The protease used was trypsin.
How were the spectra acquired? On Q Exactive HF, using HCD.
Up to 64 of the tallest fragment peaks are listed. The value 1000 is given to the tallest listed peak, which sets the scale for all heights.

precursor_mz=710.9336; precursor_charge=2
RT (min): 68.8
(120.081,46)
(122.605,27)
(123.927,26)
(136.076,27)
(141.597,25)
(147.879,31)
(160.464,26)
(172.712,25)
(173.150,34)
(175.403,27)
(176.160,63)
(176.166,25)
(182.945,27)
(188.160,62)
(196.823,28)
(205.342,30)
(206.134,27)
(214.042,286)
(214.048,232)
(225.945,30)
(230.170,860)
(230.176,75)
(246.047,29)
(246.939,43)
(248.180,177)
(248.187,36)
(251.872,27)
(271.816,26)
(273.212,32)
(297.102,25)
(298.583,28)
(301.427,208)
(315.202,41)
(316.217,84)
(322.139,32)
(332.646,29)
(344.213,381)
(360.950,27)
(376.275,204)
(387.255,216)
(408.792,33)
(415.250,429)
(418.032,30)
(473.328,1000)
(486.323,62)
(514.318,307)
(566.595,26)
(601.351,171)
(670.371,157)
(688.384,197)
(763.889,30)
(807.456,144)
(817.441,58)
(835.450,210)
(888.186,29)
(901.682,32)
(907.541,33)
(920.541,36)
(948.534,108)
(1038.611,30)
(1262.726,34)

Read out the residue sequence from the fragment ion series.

With m/z 710.9336 and charge 2+, the precursor has a neutral mass of 1419.853 Da.

y ladder, starting at 19.018 for water plus a proton, read from the C-terminus:
y1 376.275: +357.257 = K(+229.16)
y2 473.328: +97.053 = P
y? 907.541: +434.213 = a gap (residues unknown)
MH+ exceeds the last y ion by 513.32, corresponding to maybe Q + R, after taking off the terminal +229.16; order not shown

b ladder as read from the N-terminus, with a proton (1.007) as the base:
b1 344.213: +343.206 = N with the terminal +229.16
b2 415.250: +71.037 = A
b3 514.318: +99.068 = V
b4 601.351: +87.033 = S
b5 688.384: +87.033 = S
b6 835.450: +147.066 = F
b7 948.534: +113.084 = L/I
(MH+ - H2O) less the final b ion: 454.32 = maybe K(+229.16) + P; order not shown

With a calculated mass of 1419.849 Da, (tmt)-NAVSSFLPK(tmt) is the matched peptide. Note that the steps do not separate L from I.

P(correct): 99%
Annotation: 376.275 = y1; 473.328 = y2; 907.541 = y6; 344.213 = b1; 415.250 = b2; 514.318 = b3; 601.351 = b4; 688.384 = b5; 835.450 = b6; 948.534 = b7; 670.371 = b5-H2O; 817.441 = b6-H2O; 316.217 = a1; 387.255 = a2; 486.323 = a3; 807.456 = a6; 920.541 = a7; 322.139 = SSF internal; 120.081 = Imm-F; 230.170 = intact tag